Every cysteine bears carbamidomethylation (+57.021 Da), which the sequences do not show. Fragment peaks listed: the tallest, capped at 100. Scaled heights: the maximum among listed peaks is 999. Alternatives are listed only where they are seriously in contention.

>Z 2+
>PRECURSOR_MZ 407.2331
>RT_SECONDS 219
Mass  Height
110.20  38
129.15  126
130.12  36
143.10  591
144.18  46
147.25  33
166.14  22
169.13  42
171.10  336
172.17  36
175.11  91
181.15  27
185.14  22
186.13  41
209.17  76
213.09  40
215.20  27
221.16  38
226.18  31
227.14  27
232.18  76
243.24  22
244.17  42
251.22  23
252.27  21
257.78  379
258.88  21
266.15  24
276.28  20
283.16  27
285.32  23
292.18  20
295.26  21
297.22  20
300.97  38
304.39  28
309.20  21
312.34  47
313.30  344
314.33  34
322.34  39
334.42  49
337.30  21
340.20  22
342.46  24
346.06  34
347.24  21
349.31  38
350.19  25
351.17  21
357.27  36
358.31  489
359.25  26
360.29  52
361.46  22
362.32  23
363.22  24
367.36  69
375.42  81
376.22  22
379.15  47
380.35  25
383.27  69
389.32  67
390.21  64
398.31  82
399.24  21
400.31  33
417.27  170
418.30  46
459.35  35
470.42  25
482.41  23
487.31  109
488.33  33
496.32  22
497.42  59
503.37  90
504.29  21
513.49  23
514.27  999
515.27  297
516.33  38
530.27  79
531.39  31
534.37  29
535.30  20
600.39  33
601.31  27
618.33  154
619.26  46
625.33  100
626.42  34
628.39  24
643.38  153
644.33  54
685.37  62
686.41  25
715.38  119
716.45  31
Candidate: GLEPGKGR
How sure: 0.99
Modified residues: none; Calculated monoisotopic mass: 812.4505 Da; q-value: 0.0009; Protein match: Secretogranin-1 (CHGB, P05060); Position in protein: 410-417; Precursor neutral mass: 812.452 Da; Order taken from the database: G1-L2
Ion assignments: 514.27: y5, 143.10: a2, 257.78: y5²⁺, 313.30: y6-H2O²⁺, 171.10: b2, 515.27: y5 13C, 417.27: y4, 643.38: y6, 625.33: y6-H2O, 175.11: y1, 398.31: prec-H2O²⁺, 232.18: y2, 644.33: y6 13C, 360.29: y3, 418.30: y4 13C

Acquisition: The origin of the sample is Homo sapiens. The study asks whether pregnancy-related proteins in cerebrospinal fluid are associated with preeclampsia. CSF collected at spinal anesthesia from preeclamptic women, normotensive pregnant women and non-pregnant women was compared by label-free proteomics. The sample: material: cerebrospinal fluid. The proteins underwent trypsin digestion. Note that the instrument was Orbitrap Fusion Lumos. Fragment masses are of low resolution, good to about 0.5 m/z.